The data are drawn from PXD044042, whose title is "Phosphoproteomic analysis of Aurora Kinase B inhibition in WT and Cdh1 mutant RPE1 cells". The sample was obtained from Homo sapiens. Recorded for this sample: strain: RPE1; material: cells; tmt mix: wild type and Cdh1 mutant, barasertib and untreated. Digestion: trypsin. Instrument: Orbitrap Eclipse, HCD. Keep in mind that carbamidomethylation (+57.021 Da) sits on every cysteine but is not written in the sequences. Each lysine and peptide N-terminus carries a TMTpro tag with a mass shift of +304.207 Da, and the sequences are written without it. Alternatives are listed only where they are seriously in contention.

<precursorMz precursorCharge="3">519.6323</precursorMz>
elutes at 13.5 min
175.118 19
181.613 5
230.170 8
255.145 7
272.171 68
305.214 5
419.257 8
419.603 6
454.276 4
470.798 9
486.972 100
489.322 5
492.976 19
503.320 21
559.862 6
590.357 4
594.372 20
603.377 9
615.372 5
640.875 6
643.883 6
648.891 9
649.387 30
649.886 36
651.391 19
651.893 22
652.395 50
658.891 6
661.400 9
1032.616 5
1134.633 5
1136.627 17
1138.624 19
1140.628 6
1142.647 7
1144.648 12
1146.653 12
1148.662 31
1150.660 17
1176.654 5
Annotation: 175.118 (y1); 255.145 (y2-17); 272.171 (y2); 305.214 (cleaved tag); 419.257 (b2); 454.276 (y4-98); 486.972 (prec-98^3); 503.320 (b5^2); 559.862 (b6^2); 594.372 (b7-98^2); 1138.624 (y7)
Top hit: GGPGKLS[Phospho]PR (confident, 99%)
Mods: phosphorylation on S7
Intensity explained: 42%
Cleavages seen: 5 of 8
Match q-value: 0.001
Source protein: TP53-binding protein 1 (TP53BP1, Q12888)
Protein positions: 1356-1364
Measured neutral mass: 1555.875 Da
Order taken from the database: G1-G2, P3-K5